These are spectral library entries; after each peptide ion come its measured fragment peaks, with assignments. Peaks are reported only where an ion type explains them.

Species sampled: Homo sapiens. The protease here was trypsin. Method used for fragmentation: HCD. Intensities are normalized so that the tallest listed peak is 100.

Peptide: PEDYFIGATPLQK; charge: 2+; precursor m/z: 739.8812
120.082 | 3 immonium F / 129.103 | 5 y1-18 / 130.087 | 5 y1-17 / 136.076 | 4 immonium Y / 147.113 | 7 y1 / 183.150 | 4 PL-28 internal / 199.108 | 34 a2 / 211.145 | 3 PL internal / 227.103 | 34 b2 / 257.161 | 8 y2-18 /
258.145 | 12 y2-17 / 270.145 | 3 ATP internal / 275.172 | 13 y2 / 279.099 | 3 DY internal / 283.143 | 3 YF-28 internal / 311.140 | 6 YF internal / 339.204 | 15 PLQ internal / 342.131 | 97 b3 / 388.257 | 3 y3 / 408.142 | 3 EDY internal /
426.166 | 7 DYF internal / 440.252 | 6 TPLQ internal / 467.298 | 2 y4-18 / 468.284 | 4 y4-17 / 477.199 | 31 a4 / 485.310 | 85 y4 / 505.195 | 35 b4 / 539.253 | 2 DYFI internal / 586.357 | 20 y5 / 624.268 | 32 a5 /
634.255 | 4 b5-18 / 652.263 | 38 b5 / 657.393 | 11 y6 / 696.405 | 5 y7-18 / 714.416 | 100 y7 / 730.877 | 5 parent-18^2 / 737.351 | 9 a6 / 747.335 | 2 b6-18 / 765.348 | 13 b6 / 809.488 | 4 y8-18 /
810.477 | 3 y8-17 / 827.501 | 59 y8 / 893.408 | 4 b8 / 974.571 | 43 y9 / 976.444 | 4 b9-18 / 1137.636 | 14 y10 / 1252.662 | 26 y11 / 1381.701 | 11 y12
Probability correct: 0.99

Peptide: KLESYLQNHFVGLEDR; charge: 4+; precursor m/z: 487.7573
110.072 | 30 immonium H / 120.082 | 30 immonium F / 136.076 | 66 immonium Y / 158.093 | 10 y1-17 / 175.120 | 56 y1 / 201.094 | 11 y3-18^2 / 247.146 | 12 FV internal / 252.110 | 16 NH internal / 290.148 | 54 y2 / 371.232 | 11 b3 /
401.181 | 19 y3-18 / 419.190 | 97 y3 / 440.253 | 15 b4-18 / 458.265 | 23 b4 / 532.273 | 18 y4 / 557.291 | 41 b9^2 / 589.297 | 100 y5 / 593.334 | 11 a5 / 598.798 | 41 y10-18^2 / 599.292 | 61 y10-17^2 /
603.315 | 24 b5-18 / 607.799 | 12 y10^2 / 621.328 | 84 b5 / 630.825 | 21 b10^2 / 664.345 | 20 y11^2 / 688.365 | 44 y6 / 708.873 | 25 b12^2 / 835.437 | 53 y7 / 972.491 | 17 y8 / 976.521 | 12 b8
Probability correct: 0.99